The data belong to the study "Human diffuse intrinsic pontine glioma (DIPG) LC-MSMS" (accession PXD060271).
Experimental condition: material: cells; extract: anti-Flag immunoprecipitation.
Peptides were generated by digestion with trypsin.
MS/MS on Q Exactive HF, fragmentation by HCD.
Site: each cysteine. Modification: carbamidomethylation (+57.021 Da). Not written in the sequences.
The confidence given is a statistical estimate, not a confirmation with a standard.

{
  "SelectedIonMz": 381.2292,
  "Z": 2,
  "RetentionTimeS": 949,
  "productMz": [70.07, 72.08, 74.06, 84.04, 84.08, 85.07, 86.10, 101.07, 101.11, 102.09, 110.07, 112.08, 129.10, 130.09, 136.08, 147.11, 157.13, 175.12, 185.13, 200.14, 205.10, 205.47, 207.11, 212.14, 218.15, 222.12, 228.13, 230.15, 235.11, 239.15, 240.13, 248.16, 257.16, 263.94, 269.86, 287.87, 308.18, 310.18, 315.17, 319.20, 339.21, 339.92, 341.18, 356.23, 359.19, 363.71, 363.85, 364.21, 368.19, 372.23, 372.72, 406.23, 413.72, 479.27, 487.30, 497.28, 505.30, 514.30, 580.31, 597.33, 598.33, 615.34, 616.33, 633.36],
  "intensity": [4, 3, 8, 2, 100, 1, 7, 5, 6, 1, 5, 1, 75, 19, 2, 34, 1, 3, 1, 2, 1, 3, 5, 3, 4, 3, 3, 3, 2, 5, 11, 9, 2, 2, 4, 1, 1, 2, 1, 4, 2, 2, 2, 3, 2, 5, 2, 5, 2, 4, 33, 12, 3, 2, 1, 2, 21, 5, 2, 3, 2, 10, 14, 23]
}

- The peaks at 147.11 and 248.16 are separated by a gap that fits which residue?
  The gap amounts to 101.05; the matching residue is threonine (T) at residue mass 101.05.

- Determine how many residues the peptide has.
  Residue count: 7.

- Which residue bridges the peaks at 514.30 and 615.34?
  The gap equals 101.04 and corresponds to threonine (T), which has a residue mass of 101.05.

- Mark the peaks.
  y1+ at 147.11; y2+ at 248.16; y3+ at 319.20; y4+ at 406.23; y5+ at 505.30; y6+ at 633.36; b2+ at 257.16; b3+ at 356.23; b5+ at 514.30; b6+ at 615.34; b6++ at 308.18; y1-H2O+ at 129.10; y1-NH3+ at 130.09; y2-H2O+ at 230.15; y6-NH3+ at 616.33; b2-H2O+ at 239.15; b2-NH3+ at 240.13; b3-NH3+ at 339.21; b5-NH3+ at 497.28; b6-H2O+ at 597.33; b6-NH3+ at 598.33; a1+ at 101.11; p-H2O++ at 372.23; p-NH3++ at 372.72; internal QV-CO at 200.14; internal QV at 228.13; internal QVS at 315.17; internal VSAT at 359.19; Imm-V at 72.08; Imm-T at 74.06; Imm-Q-NH3 at 84.04; Imm-K-NH3 at 84.08; Imm-Q at 101.07

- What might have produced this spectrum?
  KQVSATK
ID confidence: 99%
Alternative assignments: none close

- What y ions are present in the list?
  y1, y2, y3, y4, y5 and y6.

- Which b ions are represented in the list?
  b2, b3, b5 and b6.

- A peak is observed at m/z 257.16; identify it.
  The peak at m/z 257.16 is assigned to b2+, which represents the first 2 residues (KQ), charge 1+.

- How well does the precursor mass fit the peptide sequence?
  Referenced to the computed m/z of 381.2294, the error is -0.6 ppm.